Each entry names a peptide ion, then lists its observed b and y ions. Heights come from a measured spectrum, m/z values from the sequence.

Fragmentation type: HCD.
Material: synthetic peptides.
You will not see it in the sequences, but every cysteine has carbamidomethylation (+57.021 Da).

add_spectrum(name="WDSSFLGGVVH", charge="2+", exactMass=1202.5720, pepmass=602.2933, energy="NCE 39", mz_values=np.array([156.077, 255.145, 468.257, 302.114, 581.341, 411.235, 354.214, 389.146, 728.409, 902.473, 1017.500, 815.441, 476.178]), intensity_values=np.array([1000, 450, 201, 125, 89, 68, 41, 35, 34, 30, 21, 21, 4]), assignment=["y1", "y2", "y5", "b2", "y6", "y4", "y3", "b3", "y7", "y9", "y10", "y8", "b4"])

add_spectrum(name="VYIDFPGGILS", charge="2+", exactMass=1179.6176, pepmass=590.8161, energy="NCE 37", mz_values=np.array([219.134, 106.050, 263.139, 849.414, 638.318, 491.250, 543.314]), intensity_values=np.array([1000, 856, 812, 533, 522, 294, 281]), assignment=["y2", "y1", "b2", "b8", "b5", "b4", "y6"])

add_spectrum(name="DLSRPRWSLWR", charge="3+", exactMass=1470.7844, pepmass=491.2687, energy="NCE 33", mz_values=np.array([500.777, 175.119, 649.344, 556.304, 363.206, 561.314, 747.394, 229.118, 472.251, 474.282, 361.198, 622.344, 499.762, 456.246, 452.251, 578.828, 316.150, 725.405]), intensity_values=np.array([1000, 673, 368, 365, 364, 312, 312, 252, 203, 181, 171, 167, 144, 84, 60, 25, 20, 19]), assignment=["y7++", "y1", "b10++", "b9++", "b6++", "y4", "y5", "b2", "b4", "y3", "y2", "y9++", "b8++", "b7++", "y6++", "y8++", "b3", "b6"])